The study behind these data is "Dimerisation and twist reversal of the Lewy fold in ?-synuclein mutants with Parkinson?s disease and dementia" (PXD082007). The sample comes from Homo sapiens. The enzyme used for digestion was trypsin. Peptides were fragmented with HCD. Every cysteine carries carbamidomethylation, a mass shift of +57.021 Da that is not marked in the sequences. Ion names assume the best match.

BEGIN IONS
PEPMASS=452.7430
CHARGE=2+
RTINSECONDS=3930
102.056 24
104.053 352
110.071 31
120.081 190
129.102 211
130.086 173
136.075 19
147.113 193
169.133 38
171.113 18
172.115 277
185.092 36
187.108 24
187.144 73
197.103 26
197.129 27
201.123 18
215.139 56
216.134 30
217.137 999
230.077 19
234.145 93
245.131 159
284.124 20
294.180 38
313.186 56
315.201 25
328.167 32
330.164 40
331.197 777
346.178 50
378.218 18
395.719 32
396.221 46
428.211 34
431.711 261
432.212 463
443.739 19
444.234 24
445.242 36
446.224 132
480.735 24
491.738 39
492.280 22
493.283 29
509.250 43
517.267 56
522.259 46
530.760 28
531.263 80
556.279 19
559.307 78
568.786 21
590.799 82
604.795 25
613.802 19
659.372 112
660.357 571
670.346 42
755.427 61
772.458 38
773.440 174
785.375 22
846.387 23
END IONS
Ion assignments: 104.053 -> immonium M; 129.102 -> y1-H2O; 130.086 -> y1-NH3; 147.113 -> y1; 185.092 -> PS internal; 187.144 -> LT-CO internal; 197.129 -> LT-H2O internal; 215.139 -> LT internal; 216.134 -> y2-H2O; 217.137 -> a2; 234.145 -> y2; 245.131 -> b2; 313.186 -> y3-H2O; 328.167 -> b3-H2O; 330.164 -> TIN[Deamidated] internal; 331.197 -> y3; 346.178 -> b3; 378.218 -> y7-H2O^2; 428.211 -> y4-H2O; 443.739 -> prec-H2O^2; 444.234 -> prec-NH3^2; 446.224 -> y4; 556.279 -> b5-H2O; 559.307 -> y5; 660.357 -> y6; 755.427 -> y7-H2O; 773.440 -> y7
First choice: MLTIN[Deamidated]PSK
ID confidence: confident, 99%
Alternatives: nothing close
PTMs: deamidation on N5 | Calculated mass: 903.4736 Da | Matched intensity: 66% | Backbone bonds with an ion: 7 of 7 | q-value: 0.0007 | Protein match: Calcium/calmodulin-dependent protein kinase type II subunit alpha (CAMK2A, Q9UQM7) | Taxon: Homo sapiens | Order not fixed by the main ion series: none